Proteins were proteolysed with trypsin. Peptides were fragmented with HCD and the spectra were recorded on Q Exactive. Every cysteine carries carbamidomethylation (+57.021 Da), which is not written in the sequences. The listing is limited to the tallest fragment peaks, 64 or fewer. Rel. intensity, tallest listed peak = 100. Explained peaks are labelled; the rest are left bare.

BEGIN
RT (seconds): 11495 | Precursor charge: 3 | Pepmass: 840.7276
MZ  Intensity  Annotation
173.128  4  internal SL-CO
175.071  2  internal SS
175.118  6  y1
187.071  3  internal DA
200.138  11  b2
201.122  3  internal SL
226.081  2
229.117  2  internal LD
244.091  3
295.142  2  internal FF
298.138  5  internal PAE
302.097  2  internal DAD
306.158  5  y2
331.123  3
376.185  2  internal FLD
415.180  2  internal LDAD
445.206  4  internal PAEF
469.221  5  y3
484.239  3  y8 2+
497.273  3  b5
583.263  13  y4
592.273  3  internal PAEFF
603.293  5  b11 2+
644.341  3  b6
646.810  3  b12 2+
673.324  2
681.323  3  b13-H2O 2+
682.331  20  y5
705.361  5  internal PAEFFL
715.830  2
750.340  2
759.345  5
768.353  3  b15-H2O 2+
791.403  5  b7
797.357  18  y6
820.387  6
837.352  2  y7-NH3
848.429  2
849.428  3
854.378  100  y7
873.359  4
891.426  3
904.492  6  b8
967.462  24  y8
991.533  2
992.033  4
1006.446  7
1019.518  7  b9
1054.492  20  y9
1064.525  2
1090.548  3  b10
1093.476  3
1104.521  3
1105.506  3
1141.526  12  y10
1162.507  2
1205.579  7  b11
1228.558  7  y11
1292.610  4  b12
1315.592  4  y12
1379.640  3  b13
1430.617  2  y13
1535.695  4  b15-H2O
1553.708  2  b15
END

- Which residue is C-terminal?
  Arginine [R].

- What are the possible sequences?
  AKPAEFFLDADSSSSLGDVNYMR
Match confidence: 99%

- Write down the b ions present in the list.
  b2, b5, b6, b7, b8, b9, b10, b11, b12, b13 and b15.

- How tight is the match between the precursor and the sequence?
  By calculation the m/z is 840.7286, which means an error of -1.1 ppm.

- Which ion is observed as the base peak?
  m/z 854.378 is identified as y7, representing the last 7 residues (GDVNYMR), charge 1+.